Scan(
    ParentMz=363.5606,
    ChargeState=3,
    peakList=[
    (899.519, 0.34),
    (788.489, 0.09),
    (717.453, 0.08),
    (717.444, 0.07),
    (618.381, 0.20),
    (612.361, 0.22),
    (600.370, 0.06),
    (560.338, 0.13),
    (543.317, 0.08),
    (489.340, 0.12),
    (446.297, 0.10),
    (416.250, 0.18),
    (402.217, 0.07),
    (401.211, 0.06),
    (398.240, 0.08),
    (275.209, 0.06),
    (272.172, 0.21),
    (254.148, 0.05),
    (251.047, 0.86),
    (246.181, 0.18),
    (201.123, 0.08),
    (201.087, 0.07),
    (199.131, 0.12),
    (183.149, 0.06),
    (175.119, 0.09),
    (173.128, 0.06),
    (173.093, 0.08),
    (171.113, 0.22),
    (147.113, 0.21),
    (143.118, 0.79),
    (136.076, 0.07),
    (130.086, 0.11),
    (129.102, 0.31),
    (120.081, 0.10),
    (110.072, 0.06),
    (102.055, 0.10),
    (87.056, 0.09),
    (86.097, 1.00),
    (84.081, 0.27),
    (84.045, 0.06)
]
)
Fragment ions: [(147.113, "y(1) +K"), (246.181, "y(2) +V"), (446.297, "y(4) +SI"), (560.338, "y(5) +N"), (416.250, "b(4)"), (129.102, "y(1)-H2O"), (130.086, "y(1)-NH3"), (543.317, "y(5)-NH3"), (398.240, "b(4)-H2O"), (84.081, "imm. K-NH3"), (86.097, "imm. L/I"), (87.056, "imm. N")]
Best candidate: KISSINSIVK
Estimated probability: 0.99
Mods: none
Calculated monoisotopic mass: 1087.6601 Da
Neutral mass: 1087.660 Da

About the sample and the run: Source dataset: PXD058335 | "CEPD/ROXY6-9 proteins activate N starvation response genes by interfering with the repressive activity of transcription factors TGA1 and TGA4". The sample was prepared from Arabidopsis thaliana. The sample: strain: Col-0; material: root; treatment: biotin 150 µM, 1 h; extract: streptavidin pull-down of biotinylated proteins. The protein sample was treated with trypsin for digestion. The mass spectrometer used for acquisition was Q Exactive HF. Charge deconvolution was applied to those fragments whose charge was readable.